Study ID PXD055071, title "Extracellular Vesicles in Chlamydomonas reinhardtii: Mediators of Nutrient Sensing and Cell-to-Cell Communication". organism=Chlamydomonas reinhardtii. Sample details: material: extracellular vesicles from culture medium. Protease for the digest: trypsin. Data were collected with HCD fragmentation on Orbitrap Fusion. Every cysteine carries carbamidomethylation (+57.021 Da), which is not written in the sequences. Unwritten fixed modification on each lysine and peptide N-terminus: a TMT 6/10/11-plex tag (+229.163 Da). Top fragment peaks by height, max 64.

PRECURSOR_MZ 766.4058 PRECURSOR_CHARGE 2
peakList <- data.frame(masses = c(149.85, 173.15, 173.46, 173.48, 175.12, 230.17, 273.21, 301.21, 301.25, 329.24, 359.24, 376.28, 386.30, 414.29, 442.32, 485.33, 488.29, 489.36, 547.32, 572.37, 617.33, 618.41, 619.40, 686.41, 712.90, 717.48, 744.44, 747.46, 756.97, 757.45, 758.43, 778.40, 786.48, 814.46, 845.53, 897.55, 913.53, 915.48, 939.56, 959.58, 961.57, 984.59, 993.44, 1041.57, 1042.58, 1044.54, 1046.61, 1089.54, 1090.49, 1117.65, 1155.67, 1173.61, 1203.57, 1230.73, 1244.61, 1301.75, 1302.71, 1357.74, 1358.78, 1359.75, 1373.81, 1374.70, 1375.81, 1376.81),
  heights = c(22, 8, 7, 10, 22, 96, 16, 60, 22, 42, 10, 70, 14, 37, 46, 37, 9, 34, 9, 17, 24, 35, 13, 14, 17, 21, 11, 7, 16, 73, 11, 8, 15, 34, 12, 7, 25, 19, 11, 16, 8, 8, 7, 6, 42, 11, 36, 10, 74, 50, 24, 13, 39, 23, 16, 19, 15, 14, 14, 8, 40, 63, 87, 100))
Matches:
- VLPTCDEEALR (prob. 0.99)
Elemental formula: C62[13C]4H111N16[15N]O22S
Calculated mass: 1530.7915 Da
Precursor error: +3.6 ppm
Intensity explained: 26%
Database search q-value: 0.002
Protein: HotDog ACOT-type domain-containing protein (CHLRE_01g037350v5, A0A2K3E750)
Location: 500-510
Precursor neutral mass: 1530.797 Da
Order not shown by the fragments: T4-D6
Fragment annotation: 175.12 is y1 | 359.24 is y3 | 488.29 is y4 | 617.33 is y5 | 993.44 is y8 | 1090.49 is y9 | 1203.57 is y10 | 329.24 is b1 | 442.32 is b2 | 915.48 is b6 | 1044.54 is b7 | 1244.61 is b9 | 301.25 is a1 | 230.17 is cleaved tag
Likely interfering peptide: AIASNQVEIK/2 at m/z 765.96, with 376.28 is y1 | 485.33 is b3 | 489.36 is y2 | 572.37 is b4 | 618.41 is y3 | 686.41 is b5 | 814.46 is b6 | 845.53 is y5 | 913.53 is b7 | 959.58 is y6 | 1042.58 is b8 | 1046.61 is y7 | 1117.65 is y8 | 1230.73 is y9